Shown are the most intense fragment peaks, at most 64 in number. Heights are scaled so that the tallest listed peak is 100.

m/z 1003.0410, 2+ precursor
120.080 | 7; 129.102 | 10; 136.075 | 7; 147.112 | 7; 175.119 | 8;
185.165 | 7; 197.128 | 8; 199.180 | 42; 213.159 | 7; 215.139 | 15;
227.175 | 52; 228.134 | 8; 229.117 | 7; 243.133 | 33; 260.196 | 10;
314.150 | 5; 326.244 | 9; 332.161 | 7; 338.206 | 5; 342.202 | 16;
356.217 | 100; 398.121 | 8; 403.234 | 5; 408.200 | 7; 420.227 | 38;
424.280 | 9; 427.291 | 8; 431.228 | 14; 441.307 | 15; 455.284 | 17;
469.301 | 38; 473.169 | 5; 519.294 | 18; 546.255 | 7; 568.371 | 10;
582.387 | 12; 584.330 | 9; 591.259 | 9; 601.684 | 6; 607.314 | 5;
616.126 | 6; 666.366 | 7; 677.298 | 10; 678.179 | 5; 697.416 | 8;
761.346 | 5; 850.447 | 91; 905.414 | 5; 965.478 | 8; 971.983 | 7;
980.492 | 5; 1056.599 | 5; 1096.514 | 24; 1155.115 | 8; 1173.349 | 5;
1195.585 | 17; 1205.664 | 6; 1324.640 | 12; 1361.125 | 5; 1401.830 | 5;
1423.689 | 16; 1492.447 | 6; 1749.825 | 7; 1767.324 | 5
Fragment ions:
147.112 y1
260.196 y2
420.227 y3
519.294 y4
666.366 y5
850.447 y7
965.478 y8
1096.514 y9
1195.585 y10
1423.689 y12
227.175 b2
356.217 b3
469.301 b4
582.387 b5
129.102 y1-H2O
338.206 b3-H2O
199.180 a2
441.307 a4
185.165 internal LV-CO
213.159 internal LV
215.139 internal IE-CO
229.117 internal VE
243.133 internal IE
314.150 internal PSF-H2O
326.244 internal ILV
332.161 internal PSF
342.202 internal LVE
431.228 internal PSFV
455.284 internal EILV
591.259 internal PSFVC[Carbamidomethyl]
120.080 imm F
Top candidate: LIEILVEVMDPSFVC[Carbamidomethyl]LK, 0.99
Precursor mass error: -0.1 ppm | Matched intensity: 75% | Backbone bonds with an ion: 13 of 16 | Neutral mass: 2004.067 Da | Residues the ladder does not order: V6-E7, P11-S12

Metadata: The specimen is from Homo sapiens. The peptide ions were fragmented by HCD.